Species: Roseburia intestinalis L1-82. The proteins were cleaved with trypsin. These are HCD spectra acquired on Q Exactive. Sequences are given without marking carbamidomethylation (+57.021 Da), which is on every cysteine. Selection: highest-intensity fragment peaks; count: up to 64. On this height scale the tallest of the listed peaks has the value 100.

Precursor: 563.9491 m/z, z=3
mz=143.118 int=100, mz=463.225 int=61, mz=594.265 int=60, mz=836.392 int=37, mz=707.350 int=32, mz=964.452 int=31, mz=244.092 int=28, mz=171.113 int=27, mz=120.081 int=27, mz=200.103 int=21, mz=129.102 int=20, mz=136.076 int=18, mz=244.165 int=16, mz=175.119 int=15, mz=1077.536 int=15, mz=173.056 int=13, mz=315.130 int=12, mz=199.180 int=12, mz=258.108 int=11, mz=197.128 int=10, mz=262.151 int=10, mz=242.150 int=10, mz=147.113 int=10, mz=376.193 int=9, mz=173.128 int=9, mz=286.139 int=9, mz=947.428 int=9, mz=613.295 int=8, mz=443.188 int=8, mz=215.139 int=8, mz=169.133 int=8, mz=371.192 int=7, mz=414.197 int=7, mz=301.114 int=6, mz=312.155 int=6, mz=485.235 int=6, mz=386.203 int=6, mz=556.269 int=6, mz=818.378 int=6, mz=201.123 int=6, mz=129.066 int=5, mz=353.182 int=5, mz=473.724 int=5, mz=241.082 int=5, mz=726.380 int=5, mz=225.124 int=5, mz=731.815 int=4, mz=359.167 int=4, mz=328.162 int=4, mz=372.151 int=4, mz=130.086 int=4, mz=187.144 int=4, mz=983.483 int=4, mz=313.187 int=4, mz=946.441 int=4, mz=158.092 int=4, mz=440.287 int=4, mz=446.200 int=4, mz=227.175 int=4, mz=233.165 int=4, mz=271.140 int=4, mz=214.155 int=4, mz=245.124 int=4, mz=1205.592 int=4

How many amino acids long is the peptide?
It has 16 residues.

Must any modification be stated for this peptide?
No modifications to list.

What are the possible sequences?
GIDGAAQIQELMSNSR
Certainty: 99%

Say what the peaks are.
a2 143.118, y4 463.225, y5 594.265, y7 836.392, y6 707.350, y8 964.452, internal DGA 244.092, b2 171.113, internal AQ 200.103, y1 175.119, y9 1077.536, internal DG 173.056, internal DGAA 315.130, internal QE 258.108, y2 262.151, internal QI 242.150, y3 376.193, b3 286.139, y8-NH3 947.428, b7 613.295, internal IQE 371.192, b5 414.197, b6 485.235, a5 386.203, y7-H2O 818.378, internal GA 129.066, internal IQE-H2O 353.182, y8-H2O++ 473.724, b8 726.380, y3-NH3 359.167, internal GAAQ 328.162, b10 983.483, internal AQI 313.187, y8-H2O 946.441, y1-NH3 158.092, y4-NH3 446.200, internal AAQ 271.140, internal QI-CO 214.155, y2-NH3 245.124, y10 1205.592

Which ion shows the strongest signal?
You are looking at a2 at m/z 143.118, which corresponds to the first 2 residues (GI), charge 1+, minus CO.